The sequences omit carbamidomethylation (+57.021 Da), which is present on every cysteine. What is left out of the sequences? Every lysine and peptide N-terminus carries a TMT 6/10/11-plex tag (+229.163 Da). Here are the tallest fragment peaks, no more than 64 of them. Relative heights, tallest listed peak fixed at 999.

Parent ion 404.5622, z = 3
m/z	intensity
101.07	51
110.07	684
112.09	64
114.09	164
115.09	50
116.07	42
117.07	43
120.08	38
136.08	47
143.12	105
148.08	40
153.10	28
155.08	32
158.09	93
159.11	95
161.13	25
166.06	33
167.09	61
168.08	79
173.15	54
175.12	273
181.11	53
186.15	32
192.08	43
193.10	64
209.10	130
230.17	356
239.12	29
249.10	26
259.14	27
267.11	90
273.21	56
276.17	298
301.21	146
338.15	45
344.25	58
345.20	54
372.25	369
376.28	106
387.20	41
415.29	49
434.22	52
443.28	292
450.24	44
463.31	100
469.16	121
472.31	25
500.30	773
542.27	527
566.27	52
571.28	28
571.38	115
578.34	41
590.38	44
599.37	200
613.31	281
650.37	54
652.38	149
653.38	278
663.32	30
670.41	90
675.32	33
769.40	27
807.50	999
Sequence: AAAGVAHETR
Certainty: 99%
Also possible: -
Elemental formula: C48[13C]4H87N16[15N]O16
Theoretical neutral mass: 1210.6621 Da
Bond coverage: 8 of 9
Species: Cupriavidus necator
Precursor neutral mass: 1210.665 Da
Cleavage: one end was not made by the enzyme
Residues the ladder does not order: H7-E8
Interpreted peaks: b4 (500.30), Imm-H (110.07), y4 (542.27), b2 (372.25), whole tag (230.17), y2 (276.17), b3 (443.28), y5 (613.31), y1 (175.12), b5 (599.37), b1 (301.21), AH internal (209.10), a5 (571.38), y1-NH3 (158.09), HE internal (267.11), b6 (670.41), Imm-R-NH3 (112.09), a2 (344.25), a1 (273.21), AH-CO internal (181.11), a3 (415.29), AHE internal (338.15), y3-H2O (387.20), HE-CO internal (239.12), y2-NH3 (259.14), y7 (769.40), HE-H2O internal (249.10), a4 (472.31)

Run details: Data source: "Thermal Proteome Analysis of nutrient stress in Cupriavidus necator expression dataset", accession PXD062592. Species of origin: Cupriavidus necator H16. Sample conditions: strain: H16; material: cells. Protein digestion was performed with trypsin. Spectra were acquired on Q Exactive. Fragment m/z values are singly charged equivalents where a charge could be assigned, and as recorded otherwise.